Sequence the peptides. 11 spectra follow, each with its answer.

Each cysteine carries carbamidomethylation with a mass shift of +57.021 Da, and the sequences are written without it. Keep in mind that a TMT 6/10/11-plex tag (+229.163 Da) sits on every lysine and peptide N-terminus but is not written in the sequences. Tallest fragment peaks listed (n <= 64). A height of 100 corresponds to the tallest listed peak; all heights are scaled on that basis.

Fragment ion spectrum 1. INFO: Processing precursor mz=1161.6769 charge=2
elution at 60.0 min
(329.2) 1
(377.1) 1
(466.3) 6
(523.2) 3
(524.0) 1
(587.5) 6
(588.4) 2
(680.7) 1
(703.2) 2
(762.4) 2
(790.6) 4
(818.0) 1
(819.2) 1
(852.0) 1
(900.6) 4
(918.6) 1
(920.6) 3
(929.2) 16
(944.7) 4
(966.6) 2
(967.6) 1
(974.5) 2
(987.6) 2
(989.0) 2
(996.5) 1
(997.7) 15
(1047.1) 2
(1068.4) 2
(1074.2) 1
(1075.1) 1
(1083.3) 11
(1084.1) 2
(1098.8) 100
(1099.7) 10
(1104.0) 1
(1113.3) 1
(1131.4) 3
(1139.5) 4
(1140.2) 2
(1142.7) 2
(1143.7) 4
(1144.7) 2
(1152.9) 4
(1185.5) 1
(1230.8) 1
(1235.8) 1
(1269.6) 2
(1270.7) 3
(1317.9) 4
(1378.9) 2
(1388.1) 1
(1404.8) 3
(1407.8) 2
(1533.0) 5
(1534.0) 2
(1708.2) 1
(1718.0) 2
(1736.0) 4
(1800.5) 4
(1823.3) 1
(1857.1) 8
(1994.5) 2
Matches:
1. VHGPGIQSGTTNKPNK (0.99)
Calculated mass: 2321.3424 Da; Matched intensity: 31%; Bonds covered: 7 of 15
What each peak is: y3 587.5, y4 944.7, y8 1317.9, y9 1404.8, y10 1533.0, y14 1857.1, y14²⁺ 929.2, y15²⁺ 997.7, b2 466.3, b6 790.6, b7 918.6, b12 1378.9, b13 1736.0, b8-H2O 987.6, prec-H2O²⁺ 1152.9, y3 isotope 588.4, y10 isotope 1534.0

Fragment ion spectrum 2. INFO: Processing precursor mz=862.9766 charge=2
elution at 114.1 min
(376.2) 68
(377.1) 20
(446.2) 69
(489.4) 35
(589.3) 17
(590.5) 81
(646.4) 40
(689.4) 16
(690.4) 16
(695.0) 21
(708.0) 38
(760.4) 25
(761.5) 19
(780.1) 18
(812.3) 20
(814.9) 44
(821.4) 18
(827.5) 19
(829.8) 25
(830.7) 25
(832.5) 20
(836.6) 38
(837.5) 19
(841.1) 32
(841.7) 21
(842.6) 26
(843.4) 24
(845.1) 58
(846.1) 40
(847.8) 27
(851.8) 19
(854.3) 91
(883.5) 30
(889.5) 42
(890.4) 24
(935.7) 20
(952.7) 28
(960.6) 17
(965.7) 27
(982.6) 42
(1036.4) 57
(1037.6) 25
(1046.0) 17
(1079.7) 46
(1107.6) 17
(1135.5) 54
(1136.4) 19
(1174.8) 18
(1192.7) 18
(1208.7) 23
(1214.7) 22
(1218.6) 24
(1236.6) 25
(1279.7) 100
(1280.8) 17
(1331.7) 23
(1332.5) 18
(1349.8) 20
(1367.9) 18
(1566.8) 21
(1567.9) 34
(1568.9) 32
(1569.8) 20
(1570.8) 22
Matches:
1. TGETNDFELLK (0.95)
Calculated mass: 1723.9398 Da; Matched intensity: 18%; Bonds covered: 4 of 10
What each peak is: y1 376.2, y7 1107.6, y8 1208.7, b9 1236.6, b10 1349.8, b9-H2O 1218.6, b10-H2O 1331.7, y2 or a3 489.4, prec-H2O²⁺ 854.3, y1 isotope 377.1, b10-H2O isotope 1332.5

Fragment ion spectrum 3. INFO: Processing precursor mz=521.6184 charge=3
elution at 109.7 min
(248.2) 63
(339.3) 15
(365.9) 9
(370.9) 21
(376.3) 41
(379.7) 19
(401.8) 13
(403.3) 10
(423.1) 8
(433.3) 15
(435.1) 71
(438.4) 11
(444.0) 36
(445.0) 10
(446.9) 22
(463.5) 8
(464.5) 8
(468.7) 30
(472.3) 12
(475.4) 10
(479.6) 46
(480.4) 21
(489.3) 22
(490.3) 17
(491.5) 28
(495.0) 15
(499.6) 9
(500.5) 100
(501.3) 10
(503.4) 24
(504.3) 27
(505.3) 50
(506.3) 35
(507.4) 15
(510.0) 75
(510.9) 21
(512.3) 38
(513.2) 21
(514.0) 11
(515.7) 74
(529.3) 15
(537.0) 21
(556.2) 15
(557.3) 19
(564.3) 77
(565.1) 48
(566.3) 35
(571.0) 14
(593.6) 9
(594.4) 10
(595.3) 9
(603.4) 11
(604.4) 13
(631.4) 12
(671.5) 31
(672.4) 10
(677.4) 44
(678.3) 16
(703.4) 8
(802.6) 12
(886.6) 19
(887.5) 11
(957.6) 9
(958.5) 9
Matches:
1. TLLNSQLEMER (0.99)
Calculated mass: 1561.8337 Da; Matched intensity: 39%; Bonds covered: 5 of 10
What each peak is: y3 435.1, y4 564.3, y5 677.4, y5²⁺ 339.3, y6²⁺ 403.3, y7²⁺ 446.9, b4 671.5, b5²⁺ 379.7, b6 886.6, b6²⁺ 444.0, b7²⁺ 500.5, b5-H2O²⁺ 370.9, b7-H2O²⁺ 491.5, prec-H2O³⁺ 515.7, b4 isotope 672.4, y5 isotope 678.3, b6 isotope 887.5

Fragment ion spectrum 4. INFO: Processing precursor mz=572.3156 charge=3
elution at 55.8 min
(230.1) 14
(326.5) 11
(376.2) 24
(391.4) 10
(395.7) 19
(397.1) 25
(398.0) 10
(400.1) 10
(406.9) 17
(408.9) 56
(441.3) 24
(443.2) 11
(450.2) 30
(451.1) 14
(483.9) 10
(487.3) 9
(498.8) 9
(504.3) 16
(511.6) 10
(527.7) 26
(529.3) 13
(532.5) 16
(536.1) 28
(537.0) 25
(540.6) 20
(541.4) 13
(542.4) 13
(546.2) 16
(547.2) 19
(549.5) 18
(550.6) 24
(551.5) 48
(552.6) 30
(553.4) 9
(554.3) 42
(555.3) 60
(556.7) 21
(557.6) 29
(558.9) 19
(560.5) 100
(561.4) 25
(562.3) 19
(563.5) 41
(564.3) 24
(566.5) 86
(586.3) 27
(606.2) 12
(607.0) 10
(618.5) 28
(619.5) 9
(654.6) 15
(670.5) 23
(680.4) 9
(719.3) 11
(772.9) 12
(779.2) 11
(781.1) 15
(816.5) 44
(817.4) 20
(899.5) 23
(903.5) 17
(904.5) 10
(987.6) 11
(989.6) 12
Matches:
1. ALHTCSPTNQK (0.99)
Calculated mass: 1713.9238 Da; Matched intensity: 35%; Bonds covered: 8 of 10
What each peak is: y1 376.2, y2 504.3, y3 618.5, y5 816.5, y5²⁺ 408.9, y6 903.5, y7²⁺ 532.5, b3 551.5, b5²⁺ 406.9, b6 899.5, b6²⁺ 450.2, b7²⁺ 498.8, b8²⁺ 549.5, b10²⁺ 670.5, prec-H2O³⁺ 566.5, y3 isotope 619.5, y5 isotope 817.4, y6 isotope 904.5

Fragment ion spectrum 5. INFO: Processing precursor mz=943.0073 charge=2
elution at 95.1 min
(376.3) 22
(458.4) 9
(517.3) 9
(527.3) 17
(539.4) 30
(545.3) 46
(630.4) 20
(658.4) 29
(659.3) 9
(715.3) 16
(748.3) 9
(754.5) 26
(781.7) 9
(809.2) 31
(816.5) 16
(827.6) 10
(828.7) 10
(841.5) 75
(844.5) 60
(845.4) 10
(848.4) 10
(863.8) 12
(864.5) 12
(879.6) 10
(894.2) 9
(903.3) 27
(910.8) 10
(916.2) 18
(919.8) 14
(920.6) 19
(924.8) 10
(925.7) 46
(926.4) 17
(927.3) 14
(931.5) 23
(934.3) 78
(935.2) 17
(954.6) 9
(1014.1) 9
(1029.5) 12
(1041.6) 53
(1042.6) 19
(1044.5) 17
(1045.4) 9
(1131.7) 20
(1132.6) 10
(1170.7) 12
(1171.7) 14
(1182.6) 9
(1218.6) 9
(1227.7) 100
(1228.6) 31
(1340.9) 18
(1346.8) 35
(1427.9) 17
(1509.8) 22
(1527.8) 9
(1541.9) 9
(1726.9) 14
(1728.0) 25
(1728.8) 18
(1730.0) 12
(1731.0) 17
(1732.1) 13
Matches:
1. NNSIGESLSSQYK (0.99)
Calculated mass: 1883.9995 Da; Matched intensity: 66%; Bonds covered: 12 of 12
What each peak is: y1 376.3, y2 539.4, y4 754.5, y5 841.5, y6 954.6, y7 1041.6, y8 1170.7, y9 1227.7, y10 1340.9, y11 1427.9, y12 1541.9, b2 458.4, b3 545.3, b4 658.4, b5 715.3, b6 844.5, b7 931.5, b8 1044.5, b9 1131.7, b10 1218.6, b11 1346.8, b12 1509.8, b3-H2O 527.3, a3 517.3, a4 630.4, a6 816.5, prec-H2O²⁺ 934.3, b4 isotope 659.3, b6 isotope 845.4, y7 isotope 1042.6, b8 isotope 1045.4, b9 isotope 1132.6, y9 isotope 1228.6

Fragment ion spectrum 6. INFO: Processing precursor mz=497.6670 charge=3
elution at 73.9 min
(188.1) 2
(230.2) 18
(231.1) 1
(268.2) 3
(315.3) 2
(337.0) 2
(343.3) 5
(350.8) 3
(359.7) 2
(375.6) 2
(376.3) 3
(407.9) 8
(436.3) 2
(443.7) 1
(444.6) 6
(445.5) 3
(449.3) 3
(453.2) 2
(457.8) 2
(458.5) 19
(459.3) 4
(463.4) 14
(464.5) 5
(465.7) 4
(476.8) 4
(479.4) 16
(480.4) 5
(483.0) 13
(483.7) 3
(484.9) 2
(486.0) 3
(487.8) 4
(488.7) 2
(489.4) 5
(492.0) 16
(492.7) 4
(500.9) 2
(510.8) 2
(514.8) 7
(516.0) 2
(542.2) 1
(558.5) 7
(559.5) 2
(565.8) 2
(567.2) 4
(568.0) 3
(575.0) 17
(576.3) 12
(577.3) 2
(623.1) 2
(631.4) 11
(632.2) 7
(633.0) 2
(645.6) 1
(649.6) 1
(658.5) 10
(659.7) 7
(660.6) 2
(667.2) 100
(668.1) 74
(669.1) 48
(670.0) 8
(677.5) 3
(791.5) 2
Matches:
1. LKNTISK (0.99)
Calculated mass: 1489.9800 Da; Matched intensity: 21%; Bonds covered: 6 of 6
What each peak is: y1 376.3, y2 463.4, y3 576.3, y4 677.5, y5 791.5, y6²⁺ 575.0, b1 343.3, b3²⁺ 407.9, b4²⁺ 458.5, b5²⁺ 514.8, prec-H2O³⁺ 492.0, y2 isotope 464.5, y3 isotope 577.3

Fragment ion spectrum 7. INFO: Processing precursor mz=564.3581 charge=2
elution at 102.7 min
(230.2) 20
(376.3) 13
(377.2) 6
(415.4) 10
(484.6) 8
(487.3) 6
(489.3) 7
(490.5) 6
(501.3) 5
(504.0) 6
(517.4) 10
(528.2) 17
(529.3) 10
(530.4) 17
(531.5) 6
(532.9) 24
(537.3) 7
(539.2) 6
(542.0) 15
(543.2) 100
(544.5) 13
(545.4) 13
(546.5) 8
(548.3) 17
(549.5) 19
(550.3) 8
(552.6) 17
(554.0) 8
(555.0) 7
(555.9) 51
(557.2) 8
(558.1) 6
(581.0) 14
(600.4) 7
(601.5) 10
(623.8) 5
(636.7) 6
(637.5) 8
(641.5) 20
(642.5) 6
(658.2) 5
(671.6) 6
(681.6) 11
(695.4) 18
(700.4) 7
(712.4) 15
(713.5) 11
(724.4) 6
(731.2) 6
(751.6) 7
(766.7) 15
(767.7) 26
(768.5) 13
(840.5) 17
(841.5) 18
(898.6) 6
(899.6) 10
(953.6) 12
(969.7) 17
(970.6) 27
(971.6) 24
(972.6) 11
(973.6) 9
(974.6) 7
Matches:
1. GQLLAQLR (0.99)
Calculated mass: 1126.7025 Da; Matched intensity: 15%; Bonds covered: 7 of 7
What each peak is: y4 487.3, y5 600.4, y7 841.5, b2 415.4, b4 641.5, b5 712.4, b6 840.5, b7 953.6, b5-NH3 695.4, b4 isotope 642.5

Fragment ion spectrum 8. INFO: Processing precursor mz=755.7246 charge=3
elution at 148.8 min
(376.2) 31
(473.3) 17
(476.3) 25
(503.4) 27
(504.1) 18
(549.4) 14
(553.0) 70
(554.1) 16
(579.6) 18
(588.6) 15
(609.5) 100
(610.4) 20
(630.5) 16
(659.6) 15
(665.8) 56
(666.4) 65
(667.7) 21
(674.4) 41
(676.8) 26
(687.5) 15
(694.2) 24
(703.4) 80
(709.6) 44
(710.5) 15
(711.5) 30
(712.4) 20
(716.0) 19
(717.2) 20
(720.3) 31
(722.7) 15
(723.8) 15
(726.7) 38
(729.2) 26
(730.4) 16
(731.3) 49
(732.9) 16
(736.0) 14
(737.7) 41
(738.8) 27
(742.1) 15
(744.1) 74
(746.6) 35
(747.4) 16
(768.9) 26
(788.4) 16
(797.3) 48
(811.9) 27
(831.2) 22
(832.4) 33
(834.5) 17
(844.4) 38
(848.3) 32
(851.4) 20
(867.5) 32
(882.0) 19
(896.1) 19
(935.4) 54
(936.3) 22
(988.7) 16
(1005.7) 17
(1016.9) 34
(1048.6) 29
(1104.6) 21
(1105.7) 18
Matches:
1. LTFEDVAVLLSQDEWDR (0.99)
Calculated mass: 2264.1528 Da; Matched intensity: 31%; Bonds covered: 9 of 16
What each peak is: y3 476.3, y5 720.3, y6 848.3, y7 935.4, y8 1048.6, y12²⁺ 716.0, b7 1005.7, b8 1104.6, b8²⁺ 553.0, b9²⁺ 609.5, b10²⁺ 665.8, b11²⁺ 709.6, b15²⁺ 988.7, b13²⁺ or y6-NH3 831.2, y7 isotope 936.3, b8 isotope 1105.7

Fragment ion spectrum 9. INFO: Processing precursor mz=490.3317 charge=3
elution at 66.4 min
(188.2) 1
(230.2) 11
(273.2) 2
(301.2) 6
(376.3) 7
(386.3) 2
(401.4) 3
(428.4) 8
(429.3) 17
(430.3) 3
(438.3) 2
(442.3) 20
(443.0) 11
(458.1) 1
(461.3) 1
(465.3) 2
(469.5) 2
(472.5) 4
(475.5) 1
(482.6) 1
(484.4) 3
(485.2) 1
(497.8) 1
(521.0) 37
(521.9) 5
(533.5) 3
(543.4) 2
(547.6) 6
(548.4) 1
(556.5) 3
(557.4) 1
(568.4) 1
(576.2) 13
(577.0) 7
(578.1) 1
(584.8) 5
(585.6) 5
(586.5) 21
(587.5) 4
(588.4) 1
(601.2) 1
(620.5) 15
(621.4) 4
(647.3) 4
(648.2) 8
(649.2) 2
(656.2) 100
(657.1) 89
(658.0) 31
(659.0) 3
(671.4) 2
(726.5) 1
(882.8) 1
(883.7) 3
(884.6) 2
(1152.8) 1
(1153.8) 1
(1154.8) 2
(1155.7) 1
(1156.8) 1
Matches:
1. AQPKPLK (0.99)
Calculated mass: 1467.9746 Da; Matched intensity: 30%; Bonds covered: 4 of 6
What each peak is: y1 376.3, y3 586.5, y5²⁺ 521.0, y6²⁺ 584.8, b1 301.2, b2 429.3, b4 883.7, b4²⁺ 442.3, b6²⁺ 547.6, a1 273.2, a2 401.4, y6-H2O²⁺ or y6-NH3²⁺ 576.2, prec-H2O³⁺ 484.4, b2 isotope 430.3, y3 isotope 587.5

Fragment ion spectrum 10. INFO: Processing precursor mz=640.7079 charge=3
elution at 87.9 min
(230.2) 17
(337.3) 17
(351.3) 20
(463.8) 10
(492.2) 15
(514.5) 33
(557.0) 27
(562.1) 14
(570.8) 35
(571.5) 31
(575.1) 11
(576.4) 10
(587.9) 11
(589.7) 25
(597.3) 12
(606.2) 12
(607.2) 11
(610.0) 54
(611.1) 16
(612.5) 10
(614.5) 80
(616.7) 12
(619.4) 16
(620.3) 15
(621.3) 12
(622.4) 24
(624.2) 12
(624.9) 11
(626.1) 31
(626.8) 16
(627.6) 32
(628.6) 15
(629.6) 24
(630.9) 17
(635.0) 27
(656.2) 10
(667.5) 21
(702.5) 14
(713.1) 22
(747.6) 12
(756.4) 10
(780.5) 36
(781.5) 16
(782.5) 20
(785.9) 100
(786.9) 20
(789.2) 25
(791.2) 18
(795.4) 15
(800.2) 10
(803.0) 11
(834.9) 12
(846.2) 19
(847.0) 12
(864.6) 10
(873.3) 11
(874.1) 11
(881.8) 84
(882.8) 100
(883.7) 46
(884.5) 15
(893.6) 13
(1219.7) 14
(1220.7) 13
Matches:
1. NKPQTILGNSSFR (0.99)
Calculated mass: 1919.0994 Da; Matched intensity: 31%; Bonds covered: 10 of 12
What each peak is: y6 667.5, y7 780.5, y8 893.6, y11 1219.7, y12²⁺ 789.2, b2²⁺ 351.3, b4²⁺ 463.8, b5²⁺ 514.5, b6²⁺ 570.8, b7²⁺ 627.6, b8²⁺ 656.2, b9²⁺ 713.1, b10²⁺ 756.4, b11²⁺ 800.2, b10-H2O²⁺ 747.6, b11-H2O²⁺ 791.2, b12-H2O²⁺ 864.6, y10²⁺ or b6-H2O²⁺ 562.1, y5 or y11²⁺ 610.0, prec-H2O³⁺ 635.0, y7 isotope 781.5, y11 isotope 1220.7

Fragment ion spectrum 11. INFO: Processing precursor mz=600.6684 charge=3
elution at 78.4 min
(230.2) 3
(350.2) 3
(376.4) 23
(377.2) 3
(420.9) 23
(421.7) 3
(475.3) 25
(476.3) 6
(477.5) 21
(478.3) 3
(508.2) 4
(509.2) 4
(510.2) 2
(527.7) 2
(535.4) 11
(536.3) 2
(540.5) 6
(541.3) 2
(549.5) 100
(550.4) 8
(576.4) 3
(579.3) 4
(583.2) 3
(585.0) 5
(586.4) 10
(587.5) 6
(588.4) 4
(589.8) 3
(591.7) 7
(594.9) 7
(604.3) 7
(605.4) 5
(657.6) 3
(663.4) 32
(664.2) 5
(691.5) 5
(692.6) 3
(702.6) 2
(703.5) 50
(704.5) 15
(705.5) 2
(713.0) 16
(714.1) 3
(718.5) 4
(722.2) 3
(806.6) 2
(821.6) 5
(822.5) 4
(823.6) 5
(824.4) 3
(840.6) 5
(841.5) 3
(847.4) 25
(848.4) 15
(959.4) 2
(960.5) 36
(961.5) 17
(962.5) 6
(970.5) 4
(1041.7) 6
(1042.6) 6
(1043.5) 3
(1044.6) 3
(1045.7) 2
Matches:
1. QESGSEIHVEVK (0.99)
Calculated mass: 1798.9831 Da; Matched intensity: 72%; Bonds covered: 8 of 11
What each peak is: y1 376.4, y2 475.3, y3 604.3, y4 703.5, y5 840.6, y5²⁺ 420.9, y6²⁺ 477.5, y10²⁺ 657.6, b5 718.5, b6 847.4, b7 960.5, b8²⁺ 549.5, b10²⁺ 663.4, b11²⁺ 713.0, y3-H2O 586.4, y1 isotope 377.2, y2 isotope 476.3, y4 isotope 704.5, y5 isotope 841.5, b6 isotope 848.4, b7 isotope 961.5

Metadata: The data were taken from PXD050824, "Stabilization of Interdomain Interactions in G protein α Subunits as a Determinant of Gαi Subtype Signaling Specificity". In terms of species, the sample is from Homo sapiens. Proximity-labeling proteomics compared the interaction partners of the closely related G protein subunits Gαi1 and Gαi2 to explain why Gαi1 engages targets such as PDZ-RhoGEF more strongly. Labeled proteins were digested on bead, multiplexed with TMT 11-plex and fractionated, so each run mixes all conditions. Proteolysis was carried out with trypsin. Setup: Orbitrap Fusion, CID. Fragment masses are of low resolution, good to about 0.5 m/z.